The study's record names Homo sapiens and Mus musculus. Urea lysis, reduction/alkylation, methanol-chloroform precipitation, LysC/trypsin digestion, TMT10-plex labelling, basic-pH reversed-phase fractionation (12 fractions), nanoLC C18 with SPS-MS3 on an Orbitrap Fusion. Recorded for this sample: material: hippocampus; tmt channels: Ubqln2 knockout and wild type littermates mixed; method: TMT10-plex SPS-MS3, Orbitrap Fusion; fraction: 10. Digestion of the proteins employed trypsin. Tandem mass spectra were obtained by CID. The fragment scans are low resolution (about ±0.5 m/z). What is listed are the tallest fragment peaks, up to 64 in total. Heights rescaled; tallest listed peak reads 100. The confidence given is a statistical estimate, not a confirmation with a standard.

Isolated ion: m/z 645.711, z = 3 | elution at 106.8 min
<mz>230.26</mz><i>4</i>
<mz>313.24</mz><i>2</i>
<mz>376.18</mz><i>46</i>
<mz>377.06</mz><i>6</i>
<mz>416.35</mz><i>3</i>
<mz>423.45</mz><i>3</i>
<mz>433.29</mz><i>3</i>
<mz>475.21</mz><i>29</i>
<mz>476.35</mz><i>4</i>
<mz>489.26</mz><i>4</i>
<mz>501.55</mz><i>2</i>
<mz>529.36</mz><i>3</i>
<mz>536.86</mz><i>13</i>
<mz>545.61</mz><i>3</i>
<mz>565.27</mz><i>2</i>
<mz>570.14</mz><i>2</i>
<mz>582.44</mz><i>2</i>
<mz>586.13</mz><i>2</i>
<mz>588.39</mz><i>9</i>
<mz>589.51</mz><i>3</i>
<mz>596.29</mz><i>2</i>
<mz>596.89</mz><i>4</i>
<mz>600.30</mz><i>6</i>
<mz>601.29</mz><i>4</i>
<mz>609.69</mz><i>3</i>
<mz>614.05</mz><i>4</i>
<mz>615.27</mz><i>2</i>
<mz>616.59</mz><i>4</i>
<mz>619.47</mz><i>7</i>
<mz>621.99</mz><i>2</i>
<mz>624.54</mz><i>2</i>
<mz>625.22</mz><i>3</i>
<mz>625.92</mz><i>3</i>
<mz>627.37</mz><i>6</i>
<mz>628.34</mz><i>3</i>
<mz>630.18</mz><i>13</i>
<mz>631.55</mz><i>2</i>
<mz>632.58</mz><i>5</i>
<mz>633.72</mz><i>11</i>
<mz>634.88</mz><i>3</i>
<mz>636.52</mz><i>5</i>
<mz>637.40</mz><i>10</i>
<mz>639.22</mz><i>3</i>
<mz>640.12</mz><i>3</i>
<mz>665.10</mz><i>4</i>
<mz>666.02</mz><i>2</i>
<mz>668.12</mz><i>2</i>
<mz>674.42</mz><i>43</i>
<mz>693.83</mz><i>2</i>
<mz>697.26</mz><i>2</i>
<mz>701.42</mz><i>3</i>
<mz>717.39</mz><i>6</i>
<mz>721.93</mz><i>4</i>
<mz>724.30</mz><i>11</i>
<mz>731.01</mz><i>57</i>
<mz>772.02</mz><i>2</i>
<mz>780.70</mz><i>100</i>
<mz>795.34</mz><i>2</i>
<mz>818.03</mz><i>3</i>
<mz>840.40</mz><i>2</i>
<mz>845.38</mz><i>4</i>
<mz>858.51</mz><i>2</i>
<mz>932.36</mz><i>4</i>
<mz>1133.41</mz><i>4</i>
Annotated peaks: y1 at 376.18, y1 13C at 377.06, y2 at 475.21, y2 13C at 476.35, b3 at 529.36, b10-H2O++ or y8-H2O++ at 536.86, y3 at 588.39, y3 13C at 589.51, b4 at 600.30, b12++ at 674.42, b5 at 701.42, y4 at 717.39, b13++ at 731.01, b14++ at 780.70, b8 at 932.36
Possible sequences:
1. [TMT6plex]-SVLATGSSSAQELVK[TMT6plex] (confidence 99%)
Mods: a TMT 6/10/11-plex tag on the N-terminus and a TMT 6/10/11-plex tag on K15; Chemical formula: C78[13C]8H149N19[15N]2O28; Calculated mass: 1934.1090 Da; Cleavages seen: 8 of 14; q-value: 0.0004; Protein match: Ras-associating and dilute domain-containing protein (Radil, Q69Z89); Position in protein: 109-123; Organism: Mus musculus; Measured neutral mass: 1934.111 Da; Residues the ladder does not order: S1-L3, G6-S8, S9-Q11